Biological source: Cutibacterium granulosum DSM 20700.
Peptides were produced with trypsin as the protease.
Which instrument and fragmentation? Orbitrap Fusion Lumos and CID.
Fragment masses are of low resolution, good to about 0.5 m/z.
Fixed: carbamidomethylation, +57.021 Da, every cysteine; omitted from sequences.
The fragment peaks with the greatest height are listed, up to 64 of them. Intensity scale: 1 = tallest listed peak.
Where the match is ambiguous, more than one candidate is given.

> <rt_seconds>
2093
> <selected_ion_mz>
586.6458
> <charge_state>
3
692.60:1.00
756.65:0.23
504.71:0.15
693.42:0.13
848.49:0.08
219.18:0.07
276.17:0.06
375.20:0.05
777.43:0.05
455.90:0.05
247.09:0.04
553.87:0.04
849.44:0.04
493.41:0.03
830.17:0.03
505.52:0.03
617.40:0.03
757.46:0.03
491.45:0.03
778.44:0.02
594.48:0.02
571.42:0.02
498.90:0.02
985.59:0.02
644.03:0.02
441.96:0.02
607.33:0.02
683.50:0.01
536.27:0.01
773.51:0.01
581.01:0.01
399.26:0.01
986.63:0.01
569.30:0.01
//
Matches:
* VFKPVMAHACLESIR: 0.99
Theoretical neutral mass: 1756.9117 Da
Mass error: +2.2 ppm
Share of listed intensity explained: 79%
Bonds covered: 7 of 14
Source protein: Fumarate hydratase class II (fumC, U1FE75)
Location: 362-376
Measured neutral mass: 1756.916 Da
Specificity: one end was not made by the enzyme
Order not fixed by the main ion series: K3-V5, M6-A7, L11-R15
Fragment ions: y12²⁺ or b12²⁺ 692.60; y13²⁺ 756.65; y13³⁺ 504.71; y7 848.49; a2 219.18; y6 777.43; b2 247.09; y14³⁺ 553.87; y7 iso1 849.44; y8²⁺ 493.41; y14²⁺ 830.17; y5 617.40; b9²⁺ 491.45; y6 iso1 778.44; y10²⁺ 594.48; y8 985.59; b7 773.51; y8 iso1 986.63